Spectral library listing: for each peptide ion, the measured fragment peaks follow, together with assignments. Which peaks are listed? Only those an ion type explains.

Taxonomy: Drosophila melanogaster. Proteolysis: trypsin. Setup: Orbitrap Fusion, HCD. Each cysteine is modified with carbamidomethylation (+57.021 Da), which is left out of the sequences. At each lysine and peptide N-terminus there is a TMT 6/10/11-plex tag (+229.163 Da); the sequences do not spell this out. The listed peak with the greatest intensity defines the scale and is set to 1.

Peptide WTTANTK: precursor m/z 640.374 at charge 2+
	230.170:1.000 cleaved tag
	376.275:0.238 y1
	388.254:0.149 a1
	416.250:0.194 b1
	477.323:0.168 y2
	517.297:0.170 b2
	591.366:0.140 y3
	618.343:0.081 b3
	631.366:0.088 precursor-H2O(2+)
	662.402:0.119 y4
	689.382:0.124 b4
	763.451:0.178 y5
	775.430:0.071 a5
	803.423:0.117 b5
	864.499:0.184 y6
	904.476:0.057 b6
Assignment confidence: 0.99